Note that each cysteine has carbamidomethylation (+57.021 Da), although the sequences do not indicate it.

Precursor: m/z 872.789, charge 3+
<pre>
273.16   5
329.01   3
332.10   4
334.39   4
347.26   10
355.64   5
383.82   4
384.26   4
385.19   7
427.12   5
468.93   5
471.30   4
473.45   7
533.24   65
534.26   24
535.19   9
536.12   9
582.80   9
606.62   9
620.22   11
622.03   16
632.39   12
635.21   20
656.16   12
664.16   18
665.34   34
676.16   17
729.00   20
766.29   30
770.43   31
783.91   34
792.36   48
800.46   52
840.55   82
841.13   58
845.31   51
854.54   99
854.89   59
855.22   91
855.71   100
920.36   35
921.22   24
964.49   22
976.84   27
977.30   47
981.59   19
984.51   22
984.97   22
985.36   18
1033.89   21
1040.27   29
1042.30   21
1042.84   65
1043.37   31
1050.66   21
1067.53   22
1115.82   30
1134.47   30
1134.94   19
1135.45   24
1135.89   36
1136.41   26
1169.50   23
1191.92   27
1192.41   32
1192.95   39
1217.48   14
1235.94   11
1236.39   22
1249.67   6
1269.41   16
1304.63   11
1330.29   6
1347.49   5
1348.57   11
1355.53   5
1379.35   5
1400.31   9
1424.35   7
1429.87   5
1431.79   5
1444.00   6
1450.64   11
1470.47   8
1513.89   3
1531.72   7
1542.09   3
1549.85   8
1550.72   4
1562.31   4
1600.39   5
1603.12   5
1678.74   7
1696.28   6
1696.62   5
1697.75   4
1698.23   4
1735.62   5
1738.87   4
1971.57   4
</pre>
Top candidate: YSVWIGGSILASLTTFQQMWISK (confidence 90%)
Mods: none
Elemental formula: C123H186N28O33S
Theoretical neutral mass: 2615.3458 Da
Share of listed intensity explained: 30%
Bonds covered: 11 of 22
Protein: Actin (ACT1, P60010)
Residues: 337-359
Observed mass: 2615.345 Da
Annotated peaks: 332.10 b3-18, 347.26 y3, 533.24 y4, 534.26 y4 isotope, 635.21 y10(2+), 664.16 y5, 665.34 b13-18(2+), 766.29 b15-18(2+), 792.36 y6, 920.36 y7, 921.22 y7 isotope, 977.30 b18(2+), 984.97 y18(2+), 1042.84 b19(2+), 1067.53 y8, 1134.47 y20(2+), 1135.89 b20(2+), 1192.41 b21(2+), 1235.94 b22(2+), 1269.41 y10, 1347.49 b13, 1531.72 b15-18, 1549.85 b15, 1550.72 b15 isotope, 1678.74 b16-18

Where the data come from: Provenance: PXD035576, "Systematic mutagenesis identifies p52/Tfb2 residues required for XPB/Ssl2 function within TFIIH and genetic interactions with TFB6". Sample organism: Saccharomyces cerevisiae. Sample details: material: Rad3-protein A immunoprecipitate (TFIIH) from whole-cell extract; medium: CSM minus leucine; extract: IgG pull-down, TEV elution, trypsin digest. Proteins were proteolysed with trypsin. Measured on Orbitrap Eclipse. Fragment tolerance: 0.5 m/z.